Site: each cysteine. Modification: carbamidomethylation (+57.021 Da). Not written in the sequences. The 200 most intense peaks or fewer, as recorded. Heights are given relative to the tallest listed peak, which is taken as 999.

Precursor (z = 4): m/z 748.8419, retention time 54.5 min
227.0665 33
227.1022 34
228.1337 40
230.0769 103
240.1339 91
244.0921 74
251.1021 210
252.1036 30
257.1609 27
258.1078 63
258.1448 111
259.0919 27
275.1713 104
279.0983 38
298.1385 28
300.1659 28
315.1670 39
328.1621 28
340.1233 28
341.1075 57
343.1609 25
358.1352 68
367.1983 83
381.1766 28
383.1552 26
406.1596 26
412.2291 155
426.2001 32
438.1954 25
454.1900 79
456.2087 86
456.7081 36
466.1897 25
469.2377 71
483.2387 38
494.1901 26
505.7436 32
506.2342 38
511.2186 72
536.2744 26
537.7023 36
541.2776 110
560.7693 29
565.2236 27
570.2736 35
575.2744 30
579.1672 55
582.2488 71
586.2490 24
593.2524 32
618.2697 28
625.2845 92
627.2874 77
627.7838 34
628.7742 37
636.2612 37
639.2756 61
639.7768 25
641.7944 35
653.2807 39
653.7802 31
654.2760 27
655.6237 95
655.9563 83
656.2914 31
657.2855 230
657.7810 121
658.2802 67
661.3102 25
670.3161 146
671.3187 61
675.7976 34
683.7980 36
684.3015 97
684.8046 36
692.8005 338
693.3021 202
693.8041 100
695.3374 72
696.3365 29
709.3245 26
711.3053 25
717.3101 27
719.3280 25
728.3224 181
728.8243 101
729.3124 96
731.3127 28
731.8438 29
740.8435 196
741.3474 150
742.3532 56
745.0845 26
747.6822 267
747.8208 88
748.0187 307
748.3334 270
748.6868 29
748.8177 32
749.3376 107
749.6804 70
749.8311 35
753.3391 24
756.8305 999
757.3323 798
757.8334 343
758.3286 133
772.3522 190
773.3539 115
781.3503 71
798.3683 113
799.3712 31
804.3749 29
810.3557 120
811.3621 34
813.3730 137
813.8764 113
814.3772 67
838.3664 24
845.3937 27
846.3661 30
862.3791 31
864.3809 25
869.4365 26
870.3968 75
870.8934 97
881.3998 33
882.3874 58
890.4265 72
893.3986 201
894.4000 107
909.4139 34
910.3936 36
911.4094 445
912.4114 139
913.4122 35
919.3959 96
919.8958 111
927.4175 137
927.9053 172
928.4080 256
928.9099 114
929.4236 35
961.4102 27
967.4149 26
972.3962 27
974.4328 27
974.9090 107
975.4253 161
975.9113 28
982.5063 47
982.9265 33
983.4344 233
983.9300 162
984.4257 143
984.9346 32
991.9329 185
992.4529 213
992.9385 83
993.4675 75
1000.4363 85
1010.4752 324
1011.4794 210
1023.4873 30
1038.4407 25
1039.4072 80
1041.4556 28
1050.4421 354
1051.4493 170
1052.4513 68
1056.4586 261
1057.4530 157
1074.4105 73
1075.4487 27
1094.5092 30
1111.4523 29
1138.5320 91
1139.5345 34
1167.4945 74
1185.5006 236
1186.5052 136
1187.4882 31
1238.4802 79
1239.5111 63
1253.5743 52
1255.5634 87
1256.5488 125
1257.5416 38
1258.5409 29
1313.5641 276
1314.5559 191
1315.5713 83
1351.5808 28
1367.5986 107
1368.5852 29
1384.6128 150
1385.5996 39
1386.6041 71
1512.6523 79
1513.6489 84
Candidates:
#1 KEGPGPEDTVQDNLGAAGAEEEQEEHQK: 99%
Modifications: none | Calculated mass: 2991.3330 Da | Mass error: +1.8 ppm | Intensity explained: 66% | From protein: Lymphocyte-specific protein 1 (LSP1, P33241) | Position in protein: 142-169 | Protein's organism: Homo sapiens | Precursor neutral mass: 2991.338 Da | Residues the ladder does not order: K1-E2, P4-G5, P6-E7, Q27-K28
Explained peaks:
227.1022,int PE
228.1337,int VQ
230.0769,int DN
240.1339,b(2)-H2O
244.0921,int QD
257.1609,y(2)-H2O
258.1078,int EQ
258.1448,b(2)
259.0919,int EE
275.1713,y(2)
298.1385,b(3)-NH3
315.1670,b(3)
343.1609,int VQD
358.1352,int QDN
381.1766,int PGPE
412.2291,y(3)
456.2087,b(9)^2
456.7081,b(9)^2 M+1
469.2377,b(5)
505.7436,b(10)^2
541.2776,y(4)
560.7693,b(11)-H2O^2
593.2524,y(9)^2
618.2697,b(12)-H2O^2
627.2874,b(12)^2
627.7838,b(12)^2 M+1
628.7742,y(10)^2
653.2807,y(5)-NH3
657.2855,y(11)^2
657.7810,y(11)^2 M+1
658.2802,y(11)^2 M+2
670.3161,y(5)
671.3187,y(5) M+1
675.7976,b(13)-NH3^2
683.7980,y(12)-H2O^2
684.3015,b(13)^2
684.8046,b(13)^2 M+1
692.8005,y(12)^2
693.3021,y(12)^2 M+1
693.8041,y(12)^2 M+2
695.3374,b(7)
696.3365,b(7) M+1
719.3280,y(13)-H2O^2
728.3224,y(13)^2
728.8243,y(13)^2 M+1
731.8438,b(14)-H2O^2
740.8435,b(14)^2
741.3474,b(14)^2 M+1
756.8305,y(14)^2
757.3323,y(14)^2 M+1
757.8334,y(14)^2 M+2
758.3286,y(14)^2 M+3
781.3503,y(6)-NH3
798.3683,y(6)
799.3712,y(6) M+1
804.3749,y(15)-H2O^2
810.3557,b(8)
811.3621,b(8) M+1
813.3730,y(15)^2
813.8764,y(15)^2 M+1
814.3772,y(15)^2 M+2
870.3968,y(16)^2
870.8934,y(16)^2 M+1
893.3986,y(25)^3
909.4139,y(7)-H2O
910.3936,y(7)-NH3
911.4094,b(9)
912.4114,b(9) M+1
913.4122,b(9) M+2
919.3959,y(17)-NH3^2
919.8958,y(17)-NH3^2 M+1
927.4175,y(7)
927.9053,y(17)^2
928.4080,y(17)^2 M+1
928.9099,y(17)^2 M+2
982.9265,y(18)-H2O^2
983.4344,y(18)-NH3^2
983.9300,y(18)-NH3^2 M+1
984.4257,y(18)-NH3^2 M+2
984.9346,y(18)-NH3^2 M+3
991.9329,y(18)^2
992.4529,b(10)-H2O
1010.4752,b(10)
1011.4794,b(10) M+1
1038.4407,y(8)-H2O
1041.4556,y(19)^2
1056.4586,y(8)
1057.4530,y(8) M+1
1138.5320,b(11)
1139.5345,b(11) M+1
1167.4945,y(9)-H2O
1185.5006,y(9)
1186.5052,y(9) M+1
1239.5111,y(10)-NH3
1253.5743,b(12)
1256.5488,y(10)
1257.5416,y(10) M+1
1258.5409,y(10) M+2
1313.5641,y(11)
1367.5986,b(13)
1384.6128,y(12)
1512.6523,y(14)
1513.6489,y(14) M+1

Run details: The sample derives from Homo sapiens. Fragmented using HCD.